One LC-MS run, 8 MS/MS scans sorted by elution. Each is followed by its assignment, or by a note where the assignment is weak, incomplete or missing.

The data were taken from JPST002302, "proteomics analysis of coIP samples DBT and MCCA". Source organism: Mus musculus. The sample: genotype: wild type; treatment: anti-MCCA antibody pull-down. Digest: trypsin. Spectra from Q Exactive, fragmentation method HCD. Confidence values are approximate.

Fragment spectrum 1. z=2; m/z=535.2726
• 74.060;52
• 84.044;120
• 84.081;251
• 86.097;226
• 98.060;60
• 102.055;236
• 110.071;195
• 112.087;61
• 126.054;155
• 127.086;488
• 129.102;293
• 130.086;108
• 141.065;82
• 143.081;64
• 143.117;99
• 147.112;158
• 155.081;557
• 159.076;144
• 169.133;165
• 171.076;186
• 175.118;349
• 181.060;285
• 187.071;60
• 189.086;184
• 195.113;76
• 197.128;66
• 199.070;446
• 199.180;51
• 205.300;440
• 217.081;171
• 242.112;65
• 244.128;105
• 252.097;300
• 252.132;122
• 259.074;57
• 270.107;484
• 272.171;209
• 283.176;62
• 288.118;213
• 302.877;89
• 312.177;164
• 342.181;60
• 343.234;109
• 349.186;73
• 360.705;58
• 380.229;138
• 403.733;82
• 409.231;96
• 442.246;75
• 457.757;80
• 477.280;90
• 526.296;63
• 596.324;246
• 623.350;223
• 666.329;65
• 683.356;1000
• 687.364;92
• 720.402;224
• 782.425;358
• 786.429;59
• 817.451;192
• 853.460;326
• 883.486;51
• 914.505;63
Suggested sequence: [Acetyl]-SSAVSGNLHR (prob. 0.85)
Assigned peaks:
• 74.060;52 "unknown"
• 84.044;120 "unknown"
• 84.081;251 "unknown"
• 86.097;226 "imm(L/I)"
• 98.060;60 "unknown"
• 102.055;236 "a1"
• 110.071;195 "imm(H)"
• 112.087;61 "imm(R-NH3)"
• 126.054;155 "unknown"
• 127.086;488 "unknown"
• 129.102;293 "unknown"
• 130.086;108 "unknown"
• 141.065;82 "internal-SA-H2O"
• 143.081;64 "unknown"
• 143.117;99 "unknown"
• 147.112;158 "unknown"
• 155.081;557 "unknown"
• 159.076;144 "internal-SA"
• 169.133;165 "unknown"
• 171.076;186 "unknown"
• 175.118;349 "y1"
• 181.060;285 "unknown"
• 187.071;60 "unknown"
• 189.086;184 "a2"
• 195.113;76 "unknown"
• 197.128;66 "unknown"
• 199.070;446 "b2-H2O"
• 199.180;51 "unknown"
• 205.300;440 "unknown"
• 217.081;171 "b2"
• 242.112;65 "unknown"
• 244.128;105 "internal-VSG"
• 252.097;300 "unknown"
• 252.132;122 "unknown"
• 259.074;57 "unknown"
• 270.107;484 "b3-H2O"
• 272.171;209 "unknown"
• 283.176;62 "unknown"
• 288.118;213 "b3"
• 302.877;89 "unknown"
• 312.177;164 "y2"
• 342.181;60 "y6++"
• 343.234;109 "unknown"
• 349.186;73 "unknown"
• 360.705;58 "unknown"
• 380.229;138 "unknown"
• 403.733;82 "unknown"
• 409.231;96 "unknown"
• 442.246;75 "unknown"
• 457.757;80 "unknown"
• 477.280;90 "unknown"
• 526.296;63 "unknown"
• 596.324;246 "y5"
• 623.350;223 "unknown"
• 666.329;65 "y6-NH3"
• 683.356;1000 "y6"
• 687.364;92 "unknown"
• 720.402;224 "unknown"
• 782.425;358 "y7"
• 786.429;59 "unknown"
• 817.451;192 "unknown"
• 853.460;326 "y8"
• 883.486;51 "unknown"
• 914.505;63 "unknown"

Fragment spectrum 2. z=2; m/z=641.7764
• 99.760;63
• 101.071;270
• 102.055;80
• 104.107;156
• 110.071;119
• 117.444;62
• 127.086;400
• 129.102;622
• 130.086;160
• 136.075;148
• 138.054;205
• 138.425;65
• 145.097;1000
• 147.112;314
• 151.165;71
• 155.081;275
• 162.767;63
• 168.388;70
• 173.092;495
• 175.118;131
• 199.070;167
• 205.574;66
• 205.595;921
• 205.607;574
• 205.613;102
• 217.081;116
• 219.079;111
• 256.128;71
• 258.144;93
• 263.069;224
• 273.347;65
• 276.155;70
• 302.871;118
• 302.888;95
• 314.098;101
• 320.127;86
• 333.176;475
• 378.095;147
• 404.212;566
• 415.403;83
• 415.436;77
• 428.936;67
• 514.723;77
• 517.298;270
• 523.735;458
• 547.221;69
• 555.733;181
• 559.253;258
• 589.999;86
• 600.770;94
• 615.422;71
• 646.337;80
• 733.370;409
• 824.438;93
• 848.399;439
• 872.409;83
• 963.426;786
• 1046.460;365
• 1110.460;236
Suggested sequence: TAM[Oxidation]DN[Deamidated]SEIAGEK (prob. 0.99)
Assigned peaks:
• 99.760;63 "unknown"
• 101.071;270 "unknown"
• 102.055;80 "imm(E)"
• 104.107;156 "unknown"
• 110.071;119 "unknown"
• 117.444;62 "unknown"
• 127.086;400 "unknown"
• 129.102;622 "y1-H2O"
• 130.086;160 "y1-NH3"
• 136.075;148 "unknown"
• 138.054;205 "unknown"
• 138.425;65 "unknown"
• 145.097;1000 "a2"
• 147.112;314 "y1"
• 151.165;71 "unknown"
• 155.081;275 "b2-H2O"
• 162.767;63 "unknown"
• 168.388;70 "unknown"
• 173.092;495 "b2"
• 175.118;131 "unknown"
• 199.070;167 "internal-SE-H2O"
• 205.574;66 "unknown"
• 205.595;921 "unknown"
• 205.607;574 "unknown"
• 205.613;102 "unknown"
• 217.081;116 "internal-SE"
• 219.079;111 "internal-AM[Oxidation]"
• 256.128;71 "b3-CH4SO"
• 258.144;93 "y2-H2O"
• 263.069;224 "internal-M[Oxidation]D"
• 273.347;65 "unknown"
• 276.155;70 "y2"
• 302.871;118 "unknown"
• 302.888;95 "unknown"
• 314.098;101 "unknown"
• 320.127;86 "b3"
• 333.176;475 "y3"
• 378.095;147 "internal-M[Oxidation]DN[Deamidated]"
• 404.212;566 "y4"
• 415.403;83 "unknown"
• 415.436;77 "unknown"
• 428.936;67 "unknown"
• 514.723;77 "unknown"
• 517.298;270 "y5"
• 523.735;458 "y10-CH4SO++"
• 547.221;69 "y10-NH3++"
• 555.733;181 "y10++"
• 559.253;258 "unknown"
• 589.999;86 "unknown"
• 600.770;94 "unknown"
• 615.422;71 "unknown"
• 646.337;80 "y6"
• 733.370;409 "y7"
• 824.438;93 "unknown"
• 848.399;439 "y8"
• 872.409;83 "unknown"
• 963.426;786 "y9"
• 1046.460;365 "y10-CH4SO"
• 1110.460;236 "y10"

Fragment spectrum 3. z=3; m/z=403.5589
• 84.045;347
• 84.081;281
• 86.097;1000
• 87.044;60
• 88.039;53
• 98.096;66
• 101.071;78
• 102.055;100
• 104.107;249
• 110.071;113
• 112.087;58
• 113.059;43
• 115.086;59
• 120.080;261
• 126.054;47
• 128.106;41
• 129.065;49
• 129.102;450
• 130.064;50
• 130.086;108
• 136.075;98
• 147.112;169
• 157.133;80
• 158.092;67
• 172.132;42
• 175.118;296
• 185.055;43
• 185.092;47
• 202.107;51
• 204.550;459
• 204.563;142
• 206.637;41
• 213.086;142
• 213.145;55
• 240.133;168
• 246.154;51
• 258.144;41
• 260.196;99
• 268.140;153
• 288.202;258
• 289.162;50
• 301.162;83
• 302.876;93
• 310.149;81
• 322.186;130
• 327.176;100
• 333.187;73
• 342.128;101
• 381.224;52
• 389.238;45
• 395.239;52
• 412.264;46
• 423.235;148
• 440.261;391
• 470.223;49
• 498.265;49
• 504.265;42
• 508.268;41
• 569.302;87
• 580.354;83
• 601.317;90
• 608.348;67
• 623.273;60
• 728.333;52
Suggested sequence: [Acetyl]-QRLPAPDEKI (prob. 0.85)
Assigned peaks:
• 84.045;347 "imm(E-H2O)"
• 84.081;281 "imm(K-NH3)"
• 86.097;1000 "imm(L/I)"
• 87.044;60 "unknown"
• 88.039;53 "imm(D)"
• 98.096;66 "unknown"
• 101.071;78 "imm(Q)"
• 102.055;100 "imm(E)"
• 104.107;249 "unknown"
• 110.071;113 "unknown"
• 112.087;58 "imm(R-NH3)"
• 113.059;43 "unknown"
• 115.086;59 "unknown"
• 120.080;261 "unknown"
• 126.054;47 "unknown"
• 128.106;41 "unknown"
• 129.065;49 "unknown"
• 129.102;450 "unknown"
• 130.064;50 "unknown"
• 130.086;108 "unknown"
• 136.075;98 "unknown"
• 147.112;169 "unknown"
• 157.133;80 "unknown"
• 158.092;67 "unknown"
• 172.132;42 "unknown"
• 175.118;296 "unknown"
• 185.055;43 "unknown"
• 185.092;47 "unknown"
• 202.107;51 "unknown"
• 204.550;459 "unknown"
• 204.563;142 "unknown"
• 206.637;41 "unknown"
• 213.086;142 "unknown"
• 213.145;55 "unknown"
• 240.133;168 "unknown"
• 246.154;51 "unknown"
• 258.144;41 "unknown"
• 260.196;99 "y2"
• 268.140;153 "unknown"
• 288.202;258 "unknown"
• 289.162;50 "unknown"
• 301.162;83 "y5++"
• 302.876;93 "unknown"
• 310.149;81 "b2-NH3"
• 322.186;130 "unknown"
• 327.176;100 "b2"
• 333.187;73 "unknown"
• 342.128;101 "internal-PDE"
• 381.224;52 "unknown"
• 389.238;45 "y3"
• 395.239;52 "unknown"
• 412.264;46 "a3"
• 423.235;148 "b3-NH3"
• 440.261;391 "b3"
• 470.223;49 "internal-PDEK"
• 498.265;49 "unknown"
• 504.265;42 "y4"
• 508.268;41 "unknown"
• 569.302;87 "unknown"
• 580.354;83 "a5"
• 601.317;90 "y5"
• 608.348;67 "b5"
• 623.273;60 "unknown"
• 728.333;52 "unknown"

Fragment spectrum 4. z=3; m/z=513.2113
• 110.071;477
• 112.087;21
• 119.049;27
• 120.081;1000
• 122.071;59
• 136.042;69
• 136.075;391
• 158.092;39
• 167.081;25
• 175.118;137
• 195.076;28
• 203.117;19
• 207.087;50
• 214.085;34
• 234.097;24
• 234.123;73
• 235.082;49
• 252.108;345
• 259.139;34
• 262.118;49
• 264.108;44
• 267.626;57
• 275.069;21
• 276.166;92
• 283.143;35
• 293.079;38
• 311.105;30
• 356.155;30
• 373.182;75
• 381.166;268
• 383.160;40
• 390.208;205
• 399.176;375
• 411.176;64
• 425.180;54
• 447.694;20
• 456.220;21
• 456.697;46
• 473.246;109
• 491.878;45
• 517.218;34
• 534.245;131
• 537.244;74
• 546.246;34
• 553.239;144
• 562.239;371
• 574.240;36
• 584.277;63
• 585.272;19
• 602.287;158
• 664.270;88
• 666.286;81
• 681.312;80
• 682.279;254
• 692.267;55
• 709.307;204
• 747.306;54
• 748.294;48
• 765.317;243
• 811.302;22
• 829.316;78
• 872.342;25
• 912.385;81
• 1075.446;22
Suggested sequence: HNFYFM[Dioxidation]EM[Oxidation]NTR (prob. 0.90)
Assigned peaks:
• 110.071;477 "imm(H)"
• 112.087;21 "imm(R-NH3)"
• 119.049;27 "unknown"
• 120.081;1000 "imm(F)"
• 122.071;59 "unknown"
• 136.042;69 "unknown"
• 136.075;391 "imm(Y)"
• 158.092;39 "y1-NH3"
• 167.081;25 "unknown"
• 175.118;137 "y1"
• 195.076;28 "unknown"
• 203.117;19 "unknown"
• 207.087;50 "unknown"
• 214.085;34 "unknown"
• 234.097;24 "b2-H2O"
• 234.123;73 "internal-NF-CO"
• 235.082;49 "b2-NH3"
• 252.108;345 "b2"
• 259.139;34 "y2-NH3"
• 262.118;49 "internal-NF"
• 264.108;44 "unknown"
• 267.626;57 "unknown"
• 275.069;21 "internal-M[Dioxidation]E-H2O"
• 276.166;92 "y2"
• 283.143;35 "unknown"
• 293.079;38 "internal-M[Dioxidation]E"
• 311.105;30 "internal-FM[Dioxidation]"
• 356.155;30 "unknown"
• 373.182;75 "y3-NH3"
• 381.166;268 "b3-H2O"
• 383.160;40 "unknown"
• 390.208;205 "y3"
• 399.176;375 "b3"
• 411.176;64 "unknown"
• 425.180;54 "internal-NFY"
• 447.694;20 "unknown"
• 456.220;21 "unknown"
• 456.697;46 "unknown"
• 473.246;109 "y4-CH4SO"
• 491.878;45 "p-CH4SO+++"
• 517.218;34 "unknown"
• 534.245;131 "a4"
• 537.244;74 "y4"
• 546.246;34 "unknown"
• 553.239;144 "unknown"
• 562.239;371 "b4"
• 574.240;36 "unknown"
• 584.277;63 "unknown"
• 585.272;19 "unknown"
• 602.287;158 "y5-CH4SO"
• 664.270;88 "unknown"
• 666.286;81 "y5"
• 681.312;80 "a5"
• 682.279;254 "unknown"
• 692.267;55 "y10-NH3++"
• 709.307;204 "b5"
• 747.306;54 "unknown"
• 748.294;48 "unknown"
• 765.317;243 "y6-CH4SO"
• 811.302;22 "y6-H2O"
• 829.316;78 "y6"
• 872.342;25 "b6"
• 912.385;81 "y7-CH4SO"
• 1075.446;22 "y8-CH4SO"

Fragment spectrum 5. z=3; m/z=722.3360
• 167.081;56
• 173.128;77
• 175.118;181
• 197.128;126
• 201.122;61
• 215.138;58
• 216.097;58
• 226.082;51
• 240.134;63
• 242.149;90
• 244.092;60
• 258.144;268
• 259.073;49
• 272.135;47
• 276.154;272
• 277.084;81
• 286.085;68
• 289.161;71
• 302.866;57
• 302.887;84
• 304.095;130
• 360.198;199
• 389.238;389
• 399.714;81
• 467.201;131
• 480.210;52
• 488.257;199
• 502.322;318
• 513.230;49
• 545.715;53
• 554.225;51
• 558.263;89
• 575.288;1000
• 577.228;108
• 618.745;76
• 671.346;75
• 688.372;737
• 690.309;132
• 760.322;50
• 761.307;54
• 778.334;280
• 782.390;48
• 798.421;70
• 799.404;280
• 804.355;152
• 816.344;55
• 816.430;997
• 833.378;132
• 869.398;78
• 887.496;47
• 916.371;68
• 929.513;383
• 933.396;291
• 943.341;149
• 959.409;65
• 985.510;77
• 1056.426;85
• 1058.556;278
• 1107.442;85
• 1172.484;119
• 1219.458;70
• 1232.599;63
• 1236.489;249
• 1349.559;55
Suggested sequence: no reliable match

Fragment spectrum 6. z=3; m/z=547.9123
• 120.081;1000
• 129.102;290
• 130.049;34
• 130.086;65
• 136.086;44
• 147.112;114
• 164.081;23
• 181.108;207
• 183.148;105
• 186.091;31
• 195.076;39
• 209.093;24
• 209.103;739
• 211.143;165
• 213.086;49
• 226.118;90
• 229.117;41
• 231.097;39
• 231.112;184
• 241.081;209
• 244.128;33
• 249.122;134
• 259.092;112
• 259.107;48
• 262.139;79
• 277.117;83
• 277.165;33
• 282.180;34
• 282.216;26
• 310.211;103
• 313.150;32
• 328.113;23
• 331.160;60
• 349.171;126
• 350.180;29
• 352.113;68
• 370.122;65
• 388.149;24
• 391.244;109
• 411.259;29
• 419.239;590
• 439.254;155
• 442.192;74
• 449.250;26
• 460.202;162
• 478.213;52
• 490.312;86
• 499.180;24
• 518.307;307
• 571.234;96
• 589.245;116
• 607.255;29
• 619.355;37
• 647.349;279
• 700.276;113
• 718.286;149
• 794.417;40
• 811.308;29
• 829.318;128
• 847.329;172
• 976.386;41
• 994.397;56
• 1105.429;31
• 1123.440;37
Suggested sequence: unidentified

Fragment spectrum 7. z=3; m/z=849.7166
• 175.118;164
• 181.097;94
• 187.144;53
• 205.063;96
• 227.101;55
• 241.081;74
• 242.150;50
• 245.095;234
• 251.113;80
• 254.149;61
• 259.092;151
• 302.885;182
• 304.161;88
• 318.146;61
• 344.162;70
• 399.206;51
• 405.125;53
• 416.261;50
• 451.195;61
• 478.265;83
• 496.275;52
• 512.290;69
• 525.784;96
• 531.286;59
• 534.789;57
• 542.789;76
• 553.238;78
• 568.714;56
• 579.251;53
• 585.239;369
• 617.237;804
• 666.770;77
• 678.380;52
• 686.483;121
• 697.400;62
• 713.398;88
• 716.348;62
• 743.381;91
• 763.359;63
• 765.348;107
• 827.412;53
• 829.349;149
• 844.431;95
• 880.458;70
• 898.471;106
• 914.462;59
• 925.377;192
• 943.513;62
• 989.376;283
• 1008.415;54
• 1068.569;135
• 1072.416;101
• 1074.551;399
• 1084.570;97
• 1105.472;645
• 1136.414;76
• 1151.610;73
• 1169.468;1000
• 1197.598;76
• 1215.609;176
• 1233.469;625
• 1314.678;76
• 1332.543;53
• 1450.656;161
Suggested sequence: EEIKPVMALGM[Oxidation]VPM[Dioxidation]C[Carbamidomethyl]SYQMER (prob. 0.25) / EEIKPVMALGM[Oxidation]VPMC[Carbamidomethyl]SYQM[Dioxidation]ER (prob. 0.10)
Assigned peaks, assuming the first:
• 175.118;164 "y1"
• 181.097;94 "unknown"
• 187.144;53 "unknown"
• 205.063;96 "unknown"
• 227.101;55 "unknown"
• 241.081;74 "b2-H2O"
• 242.150;50 "internal-ALG"
• 245.095;234 "unknown"
• 251.113;80 "unknown"
• 254.149;61 "unknown"
• 259.092;151 "b2"
• 302.885;182 "unknown"
• 304.161;88 "y2"
• 318.146;61 "internal-LGM[Oxidation]"
• 344.162;70 "internal-M[Oxidation]VP"
• 399.206;51 "internal-PVMA"
• 405.125;53 "unknown"
• 416.261;50 "unknown"
• 451.195;61 "unknown"
• 478.265;83 "unknown"
• 496.275;52 "unknown"
• 512.290;69 "internal-PVMAL"
• 525.784;96 "b10-H2O++"
• 531.286;59 "unknown"
• 534.789;57 "b10++"
• 542.789;76 "unknown"
• 553.238;78 "unknown"
• 568.714;56 "y8++"
• 579.251;53 "unknown"
• 585.239;369 "unknown"
• 617.237;804 "y9++"
• 666.770;77 "y10++"
• 678.380;52 "b6-H2O"
• 686.483;121 "unknown"
• 697.400;62 "unknown"
• 713.398;88 "unknown"
• 716.348;62 "unknown"
• 743.381;91 "unknown"
• 763.359;63 "unknown"
• 765.348;107 "unknown"
• 827.412;53 "unknown"
• 829.349;149 "unknown"
• 844.431;95 "unknown"
• 880.458;70 "b8-H2O"
• 898.471;106 "b8"
• 914.462;59 "unknown"
• 925.377;192 "unknown"
• 943.513;62 "unknown"
• 989.376;283 "unknown"
• 1008.415;54 "unknown"
• 1068.569;135 "b10"
• 1072.416;101 "unknown"
• 1074.551;399 "unknown"
• 1084.570;97 "unknown"
• 1105.472;645 "unknown"
• 1136.414;76 "y8"
• 1151.610;73 "b11-CH4SO"
• 1169.468;1000 "unknown"
• 1197.598;76 "b11-H2O"
• 1215.609;176 "b11"
• 1233.469;625 "y9"
• 1314.678;76 "b12"
• 1332.543;53 "y10"
• 1450.656;161 "unknown"

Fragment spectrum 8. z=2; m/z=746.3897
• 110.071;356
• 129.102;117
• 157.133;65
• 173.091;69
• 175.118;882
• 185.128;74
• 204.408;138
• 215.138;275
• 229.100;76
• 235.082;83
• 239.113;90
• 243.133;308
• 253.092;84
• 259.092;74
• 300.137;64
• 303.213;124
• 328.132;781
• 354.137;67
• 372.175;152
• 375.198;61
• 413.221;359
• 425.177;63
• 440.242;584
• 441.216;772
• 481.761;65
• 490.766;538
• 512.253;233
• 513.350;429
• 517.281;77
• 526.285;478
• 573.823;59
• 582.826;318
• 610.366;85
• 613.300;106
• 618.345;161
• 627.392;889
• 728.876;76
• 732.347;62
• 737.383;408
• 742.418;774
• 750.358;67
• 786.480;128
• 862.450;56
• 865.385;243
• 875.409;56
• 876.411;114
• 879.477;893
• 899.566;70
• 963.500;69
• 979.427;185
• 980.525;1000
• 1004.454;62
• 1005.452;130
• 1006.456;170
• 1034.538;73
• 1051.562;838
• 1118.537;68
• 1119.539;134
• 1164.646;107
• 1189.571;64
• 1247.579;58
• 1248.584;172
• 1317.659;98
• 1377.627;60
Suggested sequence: C[Pyro-carbamidomethyl]LALATHDNPLKR (prob. 0.75)
Assigned peaks:
• 110.071;356 "imm(H)"
• 129.102;117 "unknown"
• 157.133;65 "internal-LA-CO"
• 173.091;69 "internal-AT"
• 175.118;882 "y1"
• 185.128;74 "internal-LA"
• 204.408;138 "unknown"
• 215.138;275 "unknown"
• 229.100;76 "a2"
• 235.082;83 "unknown"
• 239.113;90 "internal-TH"
• 243.133;308 "unknown"
• 253.092;84 "internal-HD"
• 259.092;74 "unknown"
• 300.137;64 "a3"
• 303.213;124 "y2"
• 328.132;781 "b3"
• 354.137;67 "internal-THD"
• 372.175;152 "unknown"
• 375.198;61 "unknown"
• 413.221;359 "a4"
• 425.177;63 "internal-ATHD"
• 440.242;584 "y7++"
• 441.216;772 "b4"
• 481.761;65 "y8-H2O++"
• 490.766;538 "y8++"
• 512.253;233 "b5"
• 513.350;429 "y4"
• 517.281;77 "y9-H2O++"
• 526.285;478 "y9++"
• 573.823;59 "y10-H2O++"
• 582.826;318 "y10++"
• 610.366;85 "y5-NH3"
• 613.300;106 "b6"
• 618.345;161 "y11++"
• 627.392;889 "y5"
• 728.876;76 "unknown"
• 732.347;62 "b7-H2O"
• 737.383;408 "p-H2O++"
• 742.418;774 "y6"
• 750.358;67 "b7"
• 786.480;128 "unknown"
• 862.450;56 "y7-NH3"
• 865.385;243 "b8"
• 875.409;56 "unknown"
• 876.411;114 "unknown"
• 879.477;893 "y7"
• 899.566;70 "unknown"
• 963.500;69 "y8-NH3"
• 979.427;185 "b9"
• 980.525;1000 "y8"
• 1004.454;62 "unknown"
• 1005.452;130 "unknown"
• 1006.456;170 "unknown"
• 1034.538;73 "y9-NH3"
• 1051.562;838 "y9"
• 1118.537;68 "unknown"
• 1119.539;134 "unknown"
• 1164.646;107 "y10"
• 1189.571;64 "b11"
• 1247.579;58 "unknown"
• 1248.584;172 "unknown"
• 1317.659;98 "b12"
• 1377.627;60 "unknown"